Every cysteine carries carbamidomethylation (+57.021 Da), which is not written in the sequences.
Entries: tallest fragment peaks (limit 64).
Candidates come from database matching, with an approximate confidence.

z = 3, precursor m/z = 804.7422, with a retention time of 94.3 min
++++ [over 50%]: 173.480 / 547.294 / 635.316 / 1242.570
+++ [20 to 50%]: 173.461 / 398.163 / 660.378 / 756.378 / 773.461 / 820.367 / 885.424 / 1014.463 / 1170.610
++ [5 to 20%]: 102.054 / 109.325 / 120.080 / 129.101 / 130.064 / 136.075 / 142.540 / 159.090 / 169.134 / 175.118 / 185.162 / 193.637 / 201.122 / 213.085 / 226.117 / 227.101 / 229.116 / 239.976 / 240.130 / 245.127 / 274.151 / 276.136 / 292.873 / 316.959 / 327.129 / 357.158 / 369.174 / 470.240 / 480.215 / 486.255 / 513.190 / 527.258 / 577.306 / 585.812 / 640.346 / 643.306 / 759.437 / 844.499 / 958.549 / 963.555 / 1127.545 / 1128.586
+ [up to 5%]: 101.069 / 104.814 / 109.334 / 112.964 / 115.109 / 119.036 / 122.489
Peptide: RLEDELEELDPDNALLPAGFR
Chance of being right: 0.99
Close rivals: none found
Calculated mass: 2411.1969 Da; Error: +3.3 ppm; Intensity explained: 62%; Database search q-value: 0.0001; Neutral mass: 2411.205 Da; Order not shown by the fragments: R1-E5, P11-D12, P17-F20
Explained peaks:
- y1, 175.118
- y5, 547.294
- y5^2+, 274.151
- y6, 660.378
- y7, 773.461
- y8, 844.499
- y9, 958.549
- y11, 1170.610
- y11^2+, 585.812
- b5, 643.306
- b6, 756.378
- b7, 885.424
- b8, 1014.463
- b9, 1127.545
- b10, 1242.570
- b14^2+, 820.367
- y11-17^2+, 577.306
- int. LD-28, 201.122
- int. DP, 213.085
- int. PAG, 226.117
- int. LD, 229.116
- int. PDN, 327.129
- int. PDNA, 398.163
- Imm-E, 102.054
- Imm-F, 120.080

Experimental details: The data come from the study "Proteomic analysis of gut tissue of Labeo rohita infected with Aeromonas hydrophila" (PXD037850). Organism of origin: Labeo rohita. Sample details: material: intestine tissue; treatment: vehicle (PBS injection); time: 48 hours post infection. The enzyme used for digestion was trypsin. Instrument = Orbitrap Fusion; fragmentation = HCD.